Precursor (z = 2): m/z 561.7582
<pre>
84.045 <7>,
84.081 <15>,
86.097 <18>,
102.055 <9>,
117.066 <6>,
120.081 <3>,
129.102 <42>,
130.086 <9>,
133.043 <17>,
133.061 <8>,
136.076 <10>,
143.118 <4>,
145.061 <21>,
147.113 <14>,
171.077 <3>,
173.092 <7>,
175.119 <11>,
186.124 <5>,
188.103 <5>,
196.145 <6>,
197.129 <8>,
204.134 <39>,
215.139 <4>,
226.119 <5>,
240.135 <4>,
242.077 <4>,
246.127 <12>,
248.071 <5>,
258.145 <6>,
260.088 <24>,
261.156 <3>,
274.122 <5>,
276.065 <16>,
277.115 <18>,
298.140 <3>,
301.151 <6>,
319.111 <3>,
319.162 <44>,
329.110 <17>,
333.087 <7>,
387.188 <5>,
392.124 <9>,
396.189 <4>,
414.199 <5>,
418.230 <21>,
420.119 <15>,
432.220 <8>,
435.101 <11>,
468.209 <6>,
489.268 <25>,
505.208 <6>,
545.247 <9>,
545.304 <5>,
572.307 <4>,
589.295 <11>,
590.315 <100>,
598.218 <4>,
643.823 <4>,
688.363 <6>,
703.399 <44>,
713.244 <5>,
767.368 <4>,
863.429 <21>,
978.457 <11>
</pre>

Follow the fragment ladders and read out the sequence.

The 2+ precursor ion, m/z 561.7582, has neutral mass 1121.502 Da.

The y ladder begins at 19.018 (water plus a proton) and is read from the C-terminus:
y1 147.113: +128.095 = K
y2 204.134: +57.021 = G
y3 319.162: +115.028 = D
y4 418.230: +99.068 = V
y5 489.268: +71.038 = A
y6 590.315: +101.047 = T
y7 703.399: +113.084 = L/I
y8 863.429: +160.030 = C(+57.02)
y9 978.457: +115.028 = D
The gap from the last y ion to the whole peptide (MH+) is 144.05, which corresponds to a gap (could be G + S, in either order)

b ions, from the N-terminus, starting at a proton (1.007):
b2 145.061: +144.054 = a gap (could be G + S, in either order)
b3 260.088: +115.027 = D
b4 420.119: +160.031 = C(+57.02)

These steps get as far as [144.054]DC[Carbamidomethyl]LTAVDGK, leaving the gaps open. Any L could be I.

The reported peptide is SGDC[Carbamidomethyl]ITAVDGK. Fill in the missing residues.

144.054 = SG (calculated 144.053)
Whole peptide: calculated 1121.502 Da, measured 1121.502.

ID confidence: firm, 99%
Peak annotations: 147.113: y1 +K, 204.134: y2 +G, 319.162: y3 +D, 418.230: y4 +V, 489.268: y5 +A, 590.315: y6 +T, 703.399: y7 +I, 863.429: y8 +C[Carbamidomethyl], 432.220: y8(2+), 978.457: y9 +D, 145.061: b2 +SG, 260.088: b3 +D, 420.119: b4 +C[Carbamidomethyl], 129.102: y1-H2O, 130.086: y1-NH3, 186.124: y2-H2O, 301.151: y3-H2O, 572.307: y6-H2O, 242.077: b3-H2O, 117.066: a2, 392.124: a4, 173.092: internal TA, 197.129: internal IT-H2O, 215.139: internal IT, 246.127: internal C[Carbamidomethyl]I-CO, 248.071: internal DC[Carbamidomethyl]-CO, 274.122: internal C[Carbamidomethyl]I, 276.065: internal DC[Carbamidomethyl], 333.087: internal GDC[Carbamidomethyl], 387.188: internal TAVD, 84.081: K-NH3 immonium, 86.097: L/I immonium, 133.043: C(cam) immonium